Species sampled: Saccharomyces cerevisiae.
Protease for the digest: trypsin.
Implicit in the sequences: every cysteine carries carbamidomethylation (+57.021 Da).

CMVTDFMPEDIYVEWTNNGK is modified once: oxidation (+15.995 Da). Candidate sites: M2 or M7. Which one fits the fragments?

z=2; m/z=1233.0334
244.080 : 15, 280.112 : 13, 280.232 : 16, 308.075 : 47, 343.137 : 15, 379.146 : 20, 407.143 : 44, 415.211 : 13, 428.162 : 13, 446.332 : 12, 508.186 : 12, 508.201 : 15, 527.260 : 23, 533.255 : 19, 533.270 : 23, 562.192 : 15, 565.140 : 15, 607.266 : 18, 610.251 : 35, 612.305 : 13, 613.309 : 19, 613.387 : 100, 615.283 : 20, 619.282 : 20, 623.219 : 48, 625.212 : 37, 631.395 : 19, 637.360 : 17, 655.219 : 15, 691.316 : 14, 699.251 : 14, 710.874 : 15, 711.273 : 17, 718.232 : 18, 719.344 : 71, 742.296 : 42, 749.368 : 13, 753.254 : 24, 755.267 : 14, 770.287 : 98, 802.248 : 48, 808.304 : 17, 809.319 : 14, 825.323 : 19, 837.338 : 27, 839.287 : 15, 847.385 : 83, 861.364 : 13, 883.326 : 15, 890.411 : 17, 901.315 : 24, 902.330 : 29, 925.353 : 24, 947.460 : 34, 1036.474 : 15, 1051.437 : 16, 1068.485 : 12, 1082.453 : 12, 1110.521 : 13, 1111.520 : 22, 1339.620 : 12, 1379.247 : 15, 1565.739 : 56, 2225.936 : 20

Modification site M2, peptide CM[Oxidation]VTDFMPEDIYVEWTNNGK. Compatible with b2 at 308.075, b5 at 623.219 and b6 at 770.287: M2. Not compatible: M7.

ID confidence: firm, 99%
Fragment matches: y5 at 533.270, y6 at 719.344, y8 at 947.460, y9 at 1110.521, y10++ at 612.305, b2 at 308.075, b3 at 407.143, b4 at 508.186, b5 at 623.219, b6 at 770.287, b7 at 901.315, b7-H2O at 883.326, a3 at 379.146, a6 at 742.296